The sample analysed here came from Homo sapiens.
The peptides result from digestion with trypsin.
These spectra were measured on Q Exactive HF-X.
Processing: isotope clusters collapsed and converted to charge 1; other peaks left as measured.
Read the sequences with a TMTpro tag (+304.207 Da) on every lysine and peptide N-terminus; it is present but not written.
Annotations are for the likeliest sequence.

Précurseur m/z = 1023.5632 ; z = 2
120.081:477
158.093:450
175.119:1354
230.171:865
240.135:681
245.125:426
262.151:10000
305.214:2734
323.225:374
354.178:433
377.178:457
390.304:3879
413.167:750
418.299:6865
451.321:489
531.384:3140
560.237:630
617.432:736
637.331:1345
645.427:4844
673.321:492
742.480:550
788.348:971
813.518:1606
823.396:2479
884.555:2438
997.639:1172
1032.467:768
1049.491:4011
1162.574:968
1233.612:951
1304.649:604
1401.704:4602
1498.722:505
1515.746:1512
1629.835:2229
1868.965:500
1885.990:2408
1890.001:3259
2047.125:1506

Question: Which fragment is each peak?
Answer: F immonium = 120.081 | y1-NH3 = 158.093 | y1 = 175.119 | int(PAA) = 240.135 | y2-NH3 = 245.125 | y2 = 262.151 | whole tag = 305.214 | int(NPAA) = 354.178 | y3 = 377.178 | a1 = 390.304 | int(PEGQ[+0.9840]) = 413.167 | b1 = 418.299 | b2 = 531.384 | int(PEGQ[+0.9840]F) = 560.237 | a3 = 617.432 | y5 = 637.331 | b3 = 645.427 | int(PEGQ[+0.9840]FI) = 673.321 | b4 = 742.480 | b5 = 813.518 | y7 = 823.396 | b6 = 884.555 | b7 = 997.639 | y9-NH3 = 1032.467 | y9 = 1049.491 | y10 = 1162.574 | y11 = 1233.612 | y12 = 1304.649 | y13 = 1401.704 | y14-NH3 = 1498.722 | y14 = 1515.746

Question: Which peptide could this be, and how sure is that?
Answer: ILNPAAIPEGQ[+0.9840]FIDSR - 0.98